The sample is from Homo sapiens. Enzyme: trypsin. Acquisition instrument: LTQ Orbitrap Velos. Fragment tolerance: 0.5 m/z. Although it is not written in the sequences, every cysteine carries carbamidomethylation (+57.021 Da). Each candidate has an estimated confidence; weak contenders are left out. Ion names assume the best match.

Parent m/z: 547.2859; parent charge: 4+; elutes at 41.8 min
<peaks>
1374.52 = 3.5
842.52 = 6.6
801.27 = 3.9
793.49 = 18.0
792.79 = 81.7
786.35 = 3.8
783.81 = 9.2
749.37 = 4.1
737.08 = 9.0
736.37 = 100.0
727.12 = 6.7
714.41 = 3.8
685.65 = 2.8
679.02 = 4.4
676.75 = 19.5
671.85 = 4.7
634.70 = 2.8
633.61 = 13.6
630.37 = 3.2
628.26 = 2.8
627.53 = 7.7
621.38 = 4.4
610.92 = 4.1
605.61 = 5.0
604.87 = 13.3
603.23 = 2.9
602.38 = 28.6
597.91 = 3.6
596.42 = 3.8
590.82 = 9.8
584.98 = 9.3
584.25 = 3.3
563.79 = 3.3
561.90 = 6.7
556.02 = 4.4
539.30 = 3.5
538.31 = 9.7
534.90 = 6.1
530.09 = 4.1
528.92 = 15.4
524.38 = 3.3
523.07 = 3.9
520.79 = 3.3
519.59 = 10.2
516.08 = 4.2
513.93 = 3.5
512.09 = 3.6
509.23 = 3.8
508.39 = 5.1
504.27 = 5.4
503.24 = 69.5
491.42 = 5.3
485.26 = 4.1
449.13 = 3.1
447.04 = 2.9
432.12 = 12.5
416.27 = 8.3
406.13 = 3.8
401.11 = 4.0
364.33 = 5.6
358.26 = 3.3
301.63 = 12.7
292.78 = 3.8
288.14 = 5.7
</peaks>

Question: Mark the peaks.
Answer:
mz,ion
288.14,y2+ +LR
416.27,y3+ +Q
503.24,y4+ +S
602.38,y5+ +V
301.63,y5++
358.26,y6++ +L
676.75,y18+++
621.38,b12++
679.02,b13++ +D
736.37,b14++ +D
792.79,b15++ +L
528.92,b15+++
842.52,b16++ +V
633.61,b18+++ +SQ
584.25,y5-H2O+
783.81,b15-H2O++
504.27,y4+ isotope
603.23,y5+ isotope

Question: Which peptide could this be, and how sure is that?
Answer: {"TGKGQPSNKEDVDDLVSQLR": 0.99}